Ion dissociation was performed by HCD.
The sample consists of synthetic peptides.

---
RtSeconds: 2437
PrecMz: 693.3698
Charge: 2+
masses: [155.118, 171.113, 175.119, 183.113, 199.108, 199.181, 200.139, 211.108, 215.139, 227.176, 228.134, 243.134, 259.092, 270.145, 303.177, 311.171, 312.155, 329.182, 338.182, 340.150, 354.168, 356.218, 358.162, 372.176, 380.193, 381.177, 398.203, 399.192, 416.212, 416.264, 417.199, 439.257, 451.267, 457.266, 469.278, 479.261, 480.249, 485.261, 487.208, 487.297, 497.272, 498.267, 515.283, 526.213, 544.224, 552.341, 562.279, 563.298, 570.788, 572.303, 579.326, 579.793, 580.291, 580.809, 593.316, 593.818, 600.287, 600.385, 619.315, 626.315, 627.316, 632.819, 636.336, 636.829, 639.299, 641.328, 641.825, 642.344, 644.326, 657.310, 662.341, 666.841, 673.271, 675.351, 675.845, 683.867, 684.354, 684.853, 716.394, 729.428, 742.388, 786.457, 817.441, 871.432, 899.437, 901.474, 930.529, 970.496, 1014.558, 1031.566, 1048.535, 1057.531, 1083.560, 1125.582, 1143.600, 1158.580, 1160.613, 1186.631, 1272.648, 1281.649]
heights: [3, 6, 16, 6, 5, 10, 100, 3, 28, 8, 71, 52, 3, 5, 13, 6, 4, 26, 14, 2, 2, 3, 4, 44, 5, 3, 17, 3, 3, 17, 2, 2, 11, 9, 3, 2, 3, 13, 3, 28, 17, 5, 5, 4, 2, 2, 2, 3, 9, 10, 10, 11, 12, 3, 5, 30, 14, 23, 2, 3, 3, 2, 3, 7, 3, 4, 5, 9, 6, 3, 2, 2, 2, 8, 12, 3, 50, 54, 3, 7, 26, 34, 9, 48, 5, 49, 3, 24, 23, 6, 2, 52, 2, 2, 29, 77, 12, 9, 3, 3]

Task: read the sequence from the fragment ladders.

The precursor at m/z 693.3698, charge 2+, has a neutral mass of 1384.725 Da.

Here is the y series, read from the C-terminus and starting from water plus a proton (19.018):
y1 175.119: +156.101 = R
y2 303.177: +128.058 = Q
y3 416.264: +113.087 = L/I
y4 487.297: +71.033 = A
y5 600.385: +113.088 = L/I
y6 729.428: +129.043 = E
y8 901.474: +172.046 = a gap consistent with D + G
y9 1014.558: +113.084 = L/I
y10 1143.600: +129.042 = E
y11 1272.648: +129.048 = E
Step from the last y ion to MH+: 113.08 = L/I

For the b series, read from the N-terminus and start from a proton (1.007):
b2 243.134: +242.127 = a gap consistent with E + L/I, or K + N
b3 372.176: +129.042 = E
b4 485.261: +113.085 = L/I
b5 600.287: +115.026 = D
b6 657.310: +57.023 = G
b8 899.437: +242.127 = a gap consistent with E + L/I, or K + N
b10 1083.560: +184.123 = a gap consistent with A + L/I
From the final b ion to the full peptide (MH+, water subtracted): 284.16 = a gap consistent with Q + R

The peptide matched here is LEELDGELALQR; its mass is calculated as 1384.720 Da. Note that the steps do not separate L from I.

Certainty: confident
Annotation: 175.119 = y(1), 215.139 = a(2), 243.134 = b(2), 303.177 = y(2), 340.150 = internal ELD-H2O, 354.168 = b(3)-H2O, 358.162 = internal ELD, 372.176 = b(3), 416.264 = y(3), 457.266 = a(4), 485.261 = b(4), 487.297 = y(4), 563.298 = y(10)-H2O++, 572.303 = y(10)++, 600.287 = b(5), 600.385 = y(5), 636.829 = y(11)++, 639.299 = b(6)-H2O, 657.310 = b(6), 684.853 = prec-NH3++, 729.428 = y(6), 899.437 = b(8), 901.474 = y(8), 1014.558 = y(9), 1083.560 = b(10), 1125.582 = y(10)-H2O, 1143.600 = y(10), 1272.648 = y(11)
Further peaks fit a co-eluting peptide: NLTSVEYQLYR (2+), giving 228.134 = b(2), 329.182 = b(3), 338.182 = y(2), 416.212 = b(4), 451.267 = y(3), 515.283 = b(5), 579.326 = y(4), 644.326 = b(6), 742.388 = y(5), 871.432 = y(6), 970.496 = y(7), 1048.535 = b(9), 1057.531 = y(8), 1158.580 = y(9)